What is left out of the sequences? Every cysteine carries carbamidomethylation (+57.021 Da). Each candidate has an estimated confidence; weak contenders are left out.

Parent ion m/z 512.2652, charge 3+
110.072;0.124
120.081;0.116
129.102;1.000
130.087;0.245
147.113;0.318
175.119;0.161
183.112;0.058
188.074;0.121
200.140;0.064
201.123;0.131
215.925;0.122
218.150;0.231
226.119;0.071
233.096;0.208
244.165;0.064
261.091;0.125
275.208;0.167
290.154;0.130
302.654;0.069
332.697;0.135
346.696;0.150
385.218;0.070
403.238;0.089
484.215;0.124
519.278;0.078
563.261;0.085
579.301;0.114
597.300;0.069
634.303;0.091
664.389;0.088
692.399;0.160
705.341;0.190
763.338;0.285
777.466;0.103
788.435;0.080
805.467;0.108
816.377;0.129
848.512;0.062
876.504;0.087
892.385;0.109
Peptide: LKEVTMQADEDKK
Estimated confidence: fairly high
Elemental formula: C64H111N17O24S; Monoisotopic mass: 1533.7709 Da; Explained intensity: 37%; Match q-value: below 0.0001; Protein: Myosin heavy chain (EmuJ_000920900, A0A068YE18); Position in protein: 1832-1844; Species: Echinococcus multilocularis
Peak assignments: 129.102 [y1-H2O+], 147.113 [y1+], 130.087 [y1-NH3+], 705.341 [y6+], 275.208 [y2+], 816.377 [y7-NH3+], 634.303 [y5+], 519.278 [y4+]

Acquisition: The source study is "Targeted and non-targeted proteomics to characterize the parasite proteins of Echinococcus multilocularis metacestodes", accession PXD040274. Sample source (organism): Echinococcus multilocularis. Sample details: material: metacestode vesicle tissue; method: nanoLC C18, Q Exactive, data-dependent label-free. The protein sample was treated with trypsin for digestion. Frag. method: HCD.